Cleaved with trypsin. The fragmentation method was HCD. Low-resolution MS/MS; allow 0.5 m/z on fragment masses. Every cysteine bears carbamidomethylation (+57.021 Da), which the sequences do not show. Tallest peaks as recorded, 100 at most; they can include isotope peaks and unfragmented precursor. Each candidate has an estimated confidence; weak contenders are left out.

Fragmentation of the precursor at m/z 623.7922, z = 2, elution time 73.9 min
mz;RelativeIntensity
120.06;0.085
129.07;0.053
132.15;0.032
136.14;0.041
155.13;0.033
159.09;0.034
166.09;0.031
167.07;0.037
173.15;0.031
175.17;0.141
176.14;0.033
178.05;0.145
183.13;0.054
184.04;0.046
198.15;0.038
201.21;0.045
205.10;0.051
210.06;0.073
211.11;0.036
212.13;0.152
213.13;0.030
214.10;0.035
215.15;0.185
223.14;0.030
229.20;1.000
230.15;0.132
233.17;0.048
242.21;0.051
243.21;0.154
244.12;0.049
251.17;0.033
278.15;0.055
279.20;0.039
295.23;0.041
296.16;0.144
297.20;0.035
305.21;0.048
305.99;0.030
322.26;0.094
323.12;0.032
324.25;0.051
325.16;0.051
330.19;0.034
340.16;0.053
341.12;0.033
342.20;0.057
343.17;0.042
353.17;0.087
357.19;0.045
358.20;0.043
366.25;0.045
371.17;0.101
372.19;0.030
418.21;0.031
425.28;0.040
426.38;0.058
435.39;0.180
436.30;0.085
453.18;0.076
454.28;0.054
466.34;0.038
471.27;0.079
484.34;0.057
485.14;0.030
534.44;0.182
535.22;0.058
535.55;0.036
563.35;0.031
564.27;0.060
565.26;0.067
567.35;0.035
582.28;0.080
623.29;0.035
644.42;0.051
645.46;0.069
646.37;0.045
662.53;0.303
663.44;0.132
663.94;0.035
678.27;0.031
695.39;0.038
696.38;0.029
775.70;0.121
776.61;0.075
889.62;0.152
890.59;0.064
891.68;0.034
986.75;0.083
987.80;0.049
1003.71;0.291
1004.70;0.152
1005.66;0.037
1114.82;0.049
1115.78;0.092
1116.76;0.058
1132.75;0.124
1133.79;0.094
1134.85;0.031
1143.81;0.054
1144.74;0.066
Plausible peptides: {"CYPNPGSELPL": "98%"}
Modified residues: only the fixed ones
Chemical formula: C55H83N13O18S
Calculated mass: 1245.5700 Da
Precursor error: -0.1 ppm
Explained intensity: 19%
Observed mass: 1245.570 Da
Specificity: one end was not made by the enzyme
Fragment matches: 229.20 y2, 212.13 y2-NH3, 296.16 a2, 471.27 y4, 342.20 y3, 136.14 immonium Y, 132.15 y1